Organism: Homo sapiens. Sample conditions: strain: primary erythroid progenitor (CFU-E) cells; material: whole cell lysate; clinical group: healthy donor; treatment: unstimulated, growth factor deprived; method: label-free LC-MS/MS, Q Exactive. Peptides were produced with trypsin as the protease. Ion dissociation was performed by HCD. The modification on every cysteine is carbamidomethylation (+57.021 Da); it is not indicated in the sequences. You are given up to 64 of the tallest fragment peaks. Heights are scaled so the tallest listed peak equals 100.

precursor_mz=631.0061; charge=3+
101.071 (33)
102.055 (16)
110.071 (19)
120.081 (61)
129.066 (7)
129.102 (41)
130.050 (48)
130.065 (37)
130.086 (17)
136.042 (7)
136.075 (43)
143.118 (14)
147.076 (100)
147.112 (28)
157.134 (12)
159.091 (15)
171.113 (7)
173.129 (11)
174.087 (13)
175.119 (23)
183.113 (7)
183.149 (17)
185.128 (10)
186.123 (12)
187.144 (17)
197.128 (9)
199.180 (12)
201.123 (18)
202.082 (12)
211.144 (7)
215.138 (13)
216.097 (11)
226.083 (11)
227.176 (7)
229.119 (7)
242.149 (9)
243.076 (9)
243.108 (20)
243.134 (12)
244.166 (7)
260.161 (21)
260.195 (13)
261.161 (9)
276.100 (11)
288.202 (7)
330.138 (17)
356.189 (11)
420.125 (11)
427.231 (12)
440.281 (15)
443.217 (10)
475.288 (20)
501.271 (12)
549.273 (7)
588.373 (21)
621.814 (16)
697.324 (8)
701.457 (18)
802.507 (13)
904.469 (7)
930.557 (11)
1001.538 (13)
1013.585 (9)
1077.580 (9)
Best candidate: NSQLANSVM(ox)QTLLSQLK [99%]
PTMs: oxidation on M9
Calculated mass: 1889.9881 Da
Explained intensity: 26%
Cleavages seen: 11 of 16
Fragment ions:
101.071 (33) <immonium Q>
102.055 (16) <?>
110.071 (19) <?>
120.081 (61) <?>
129.066 (7) <?>
129.102 (41) <y1-18>
130.050 (48) <?>
130.065 (37) <?>
130.086 (17) <y1-17>
136.042 (7) <?>
136.075 (43) <?>
143.118 (14) <?>
147.076 (100) <?>
147.112 (28) <y1>
157.134 (12) <?>
159.091 (15) <?>
171.113 (7) <?>
173.129 (11) <?>
174.087 (13) <a2>
175.119 (23) <?>
183.113 (7) <?>
183.149 (17) <?>
185.128 (10) <?>
186.123 (12) <?>
187.144 (17) <?>
197.128 (9) <?>
199.180 (12) <?>
201.123 (18) <?>
202.082 (12) <b2>
211.144 (7) <?>
215.138 (13) <?>
216.097 (11) <?>
226.083 (11) <?>
227.176 (7) <?>
229.119 (7) <?>
242.149 (9) <?>
243.076 (9) <?>
243.108 (20) <?>
243.134 (12) <?>
244.166 (7) <?>
260.161 (21) <?>
260.195 (13) <y2>
261.161 (9) <?>
276.100 (11) <?>
288.202 (7) <?>
330.138 (17) <b3>
356.189 (11) <?>
420.125 (11) <?>
427.231 (12) <?>
440.281 (15) <?>
443.217 (10) <b4>
475.288 (20) <y4>
501.271 (12) <?>
549.273 (7) <?>
588.373 (21) <y5>
621.814 (16) <?>
697.324 (8) <b7-18>
701.457 (18) <y6>
802.507 (13) <y7>
904.469 (7) <?>
930.557 (11) <y8>
1001.538 (13) <?>
1013.585 (9) <?>
1077.580 (9) <y9>